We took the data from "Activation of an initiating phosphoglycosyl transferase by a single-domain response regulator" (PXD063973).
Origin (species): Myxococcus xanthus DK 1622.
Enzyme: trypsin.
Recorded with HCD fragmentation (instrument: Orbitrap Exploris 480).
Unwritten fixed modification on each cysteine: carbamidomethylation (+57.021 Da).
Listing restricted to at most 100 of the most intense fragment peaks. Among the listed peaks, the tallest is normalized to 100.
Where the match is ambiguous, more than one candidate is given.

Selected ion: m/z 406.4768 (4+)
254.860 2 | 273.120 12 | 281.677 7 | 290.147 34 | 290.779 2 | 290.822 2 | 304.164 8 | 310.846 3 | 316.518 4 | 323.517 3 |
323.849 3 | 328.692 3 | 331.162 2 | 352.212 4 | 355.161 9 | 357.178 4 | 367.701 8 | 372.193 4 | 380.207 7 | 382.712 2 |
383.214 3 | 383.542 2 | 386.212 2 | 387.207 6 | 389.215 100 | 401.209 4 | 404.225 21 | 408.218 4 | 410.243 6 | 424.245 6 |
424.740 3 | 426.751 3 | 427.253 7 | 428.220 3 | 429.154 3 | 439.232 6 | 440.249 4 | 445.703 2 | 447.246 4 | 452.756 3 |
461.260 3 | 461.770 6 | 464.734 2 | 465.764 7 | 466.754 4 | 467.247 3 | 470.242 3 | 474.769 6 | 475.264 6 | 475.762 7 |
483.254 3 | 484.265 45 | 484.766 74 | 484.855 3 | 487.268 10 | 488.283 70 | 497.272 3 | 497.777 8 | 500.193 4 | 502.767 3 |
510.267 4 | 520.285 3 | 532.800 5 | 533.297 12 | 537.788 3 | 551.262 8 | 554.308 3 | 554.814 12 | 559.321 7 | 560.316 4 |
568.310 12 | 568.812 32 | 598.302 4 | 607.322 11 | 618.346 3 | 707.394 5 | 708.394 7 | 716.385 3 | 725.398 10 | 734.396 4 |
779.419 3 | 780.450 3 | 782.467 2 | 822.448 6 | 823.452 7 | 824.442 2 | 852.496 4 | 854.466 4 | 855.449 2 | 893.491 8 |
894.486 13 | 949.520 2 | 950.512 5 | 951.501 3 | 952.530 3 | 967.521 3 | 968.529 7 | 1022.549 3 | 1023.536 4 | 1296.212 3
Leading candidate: LENKKPAADPAVVDR
P(correct): 99%
Modifications: none | Chemical formula: C70H119N21O23 | Precursor error: -0.4 ppm | Explained intensity: 39% | Cleavages seen: 7 of 14 | Source protein: Pentapeptide repeat protein (MXAN_5913, Q1CZX3) | Location: 246-260 | Measured neutral mass: 1621.878 Da
Fragment assignments: 290.15 is y2; 389.22 is y3; 488.28 is y4; 559.32 is y5; 328.69 is y6++; 357.18 is b3; 852.50 is b8; 426.75 is b8++; 967.52 is b9; 484.27 is b9++; 568.31 is b11++; 273.12 is y2-NH3; 949.52 is b9-H2O; 475.26 is b9-H2O++; 716.39 is b14-NH3++; 355.16 is internal PAAD; 475.76 is b9-H2O++ 13C